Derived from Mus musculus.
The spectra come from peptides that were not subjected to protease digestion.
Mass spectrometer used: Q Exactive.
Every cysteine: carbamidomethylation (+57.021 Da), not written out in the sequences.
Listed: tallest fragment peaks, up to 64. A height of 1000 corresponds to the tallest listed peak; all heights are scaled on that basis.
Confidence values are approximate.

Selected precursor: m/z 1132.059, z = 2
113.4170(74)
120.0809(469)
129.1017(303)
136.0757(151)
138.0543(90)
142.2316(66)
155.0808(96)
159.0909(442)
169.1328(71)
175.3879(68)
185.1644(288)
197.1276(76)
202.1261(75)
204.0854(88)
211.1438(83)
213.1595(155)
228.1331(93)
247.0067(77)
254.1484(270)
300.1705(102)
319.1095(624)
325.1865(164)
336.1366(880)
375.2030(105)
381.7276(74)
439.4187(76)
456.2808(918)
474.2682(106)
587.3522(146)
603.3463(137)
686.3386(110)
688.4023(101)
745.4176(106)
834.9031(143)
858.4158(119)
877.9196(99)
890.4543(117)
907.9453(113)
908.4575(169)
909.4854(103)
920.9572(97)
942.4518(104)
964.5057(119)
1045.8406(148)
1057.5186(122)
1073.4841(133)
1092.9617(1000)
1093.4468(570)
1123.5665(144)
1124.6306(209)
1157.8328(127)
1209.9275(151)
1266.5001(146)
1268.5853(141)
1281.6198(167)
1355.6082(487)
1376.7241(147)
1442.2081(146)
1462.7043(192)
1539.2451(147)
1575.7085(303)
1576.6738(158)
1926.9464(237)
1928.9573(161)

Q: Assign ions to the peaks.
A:
y2	336.1366
y10	1268.5853
y11	1355.6082
y13	1575.7085
b2	213.1595
b5	474.2682
b6	587.3522
b7	688.4023
b8	745.4176
b17^2	907.9453
b18^2	964.5057
b19^2	1057.5186
b9-H2O	890.4543
a2	185.1644
p-NH3^2	1123.5665
int(GGL)	228.1331
int(IFGG)	375.2030
imm(F)	120.0809
imm(Y)	136.0757
imm(W)	159.0909

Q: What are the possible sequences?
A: VIFGGLTGYSSDDINKFLWM
P(correct): 99%

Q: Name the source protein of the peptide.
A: Dolichyl-diphosphooligosaccharide--protein glycosyltransferase subunit STT3A (Stt3a, P46978), residues 580 to 599.